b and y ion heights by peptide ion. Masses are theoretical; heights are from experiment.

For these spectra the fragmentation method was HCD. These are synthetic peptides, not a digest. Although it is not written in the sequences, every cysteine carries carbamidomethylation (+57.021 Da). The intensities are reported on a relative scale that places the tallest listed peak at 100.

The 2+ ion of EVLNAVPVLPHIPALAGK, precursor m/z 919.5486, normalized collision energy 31
147.113 3 y1
204.134 3 y2
229.118 13 b2
275.171 4 y3
342.202 4 b3
388.255 1 y4
452.274 3 y9^2+
456.245 6 b4
459.293 1 y5
508.816 2 y10^2+
527.282 38 b5
556.345 39 y6
606.877 10 y12^2+
626.351 8 b6
656.411 2 y13^2+
669.429 6 y7
806.488 2 y8
903.541 35 y9
1016.625 6 y10
1115.693 2 y11
1169.668 2 b11
1212.746 100 y12
1282.752 1 b12
1311.815 9 y13
1382.852 4 y14
1496.895 2 y15

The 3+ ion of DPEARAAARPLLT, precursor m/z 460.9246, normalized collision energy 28
120.066 45 y1
213.087 8 b2
233.150 5 y2
285.138 2 b5^2+
320.656 2 b6^2+
342.130 3 b3
356.175 1 b7^2+
413.167 1 b4
469.744 3 b9^2+
484.804 3 y9^2+
520.322 38 y10^2+
569.268 1 b5
574.812 47 b11^2+
584.844 100 y11^2+
599.388 1 y5
631.354 42 b12^2+
633.370 21 y12^2+
670.425 4 y6
741.462 1 y7
812.499 2 y8

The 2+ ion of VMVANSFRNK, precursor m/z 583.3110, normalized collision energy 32
147.113 31 y1
231.116 100 b2
261.156 5 y2
330.185 22 b3
383.204 7 y6^2+
401.222 4 b4
417.257 3 y3
418.722 16 y7^2+
468.257 45 y8^2+
533.777 36 y9^2+
564.325 7 y4
651.357 20 y5
765.400 42 y6
836.437 90 y7
905.466 4 b8
935.506 82 y8
1019.509 6 b9
1066.546 10 y9

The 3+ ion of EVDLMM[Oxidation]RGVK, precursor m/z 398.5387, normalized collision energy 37
147.113 100 y1
229.118 43 b2
246.181 5 y2
303.203 11 y3
303.673 5 y5^2+
369.193 27 y6^2+
425.736 15 y7^2+
459.304 14 y4
483.249 9 y8^2+
524.252 17 b9^2+
606.339 17 y5
737.380 25 y6

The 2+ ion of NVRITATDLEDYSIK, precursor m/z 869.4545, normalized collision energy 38
147.113 65 y1
214.119 12 b2
260.197 27 y2
347.229 19 y3
370.220 18 b3
510.292 22 y4
655.389 10 b6
871.463 72 b8
984.547 11 b9
1113.590 17 b10
1228.617 100 b11
1478.712 16 b13

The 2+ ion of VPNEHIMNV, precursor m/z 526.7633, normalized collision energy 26
118.086 23 y1
232.129 45 y2
468.224 51 b8^2+
477.229 100 y8^2+
577.273 17 b5
690.357 30 b6
821.397 34 b7
953.451 64 y8

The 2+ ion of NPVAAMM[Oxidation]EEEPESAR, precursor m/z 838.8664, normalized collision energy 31
175.119 21 y1
212.103 73 b2
246.156 5 y2
311.171 100 b3
333.188 25 y3
382.208 55 b4
453.246 39 b5
559.283 96 y5
688.326 37 y6
781.845 18 y14^2+
817.369 39 y7
946.411 48 y8
1093.447 44 y9
1224.487 45 y10
1295.524 63 y11
1366.561 69 y12

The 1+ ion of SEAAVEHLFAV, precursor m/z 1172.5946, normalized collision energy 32
217.082 11 b2
288.119 26 b3
359.156 42 b4
458.225 23 b5
586.335 23 y5
587.267 26 b6
724.326 100 b7
837.410 76 b8
984.479 35 b9
1055.516 19 b10

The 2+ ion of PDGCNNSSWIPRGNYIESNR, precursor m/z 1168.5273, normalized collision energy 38
175.119 47 y1
213.087 8 b2
270.108 11 b3
289.162 8 y2
376.194 44 y3
658.225 11 b6
745.257 7 b7
952.448 12 y8
1062.487 100 y18^2+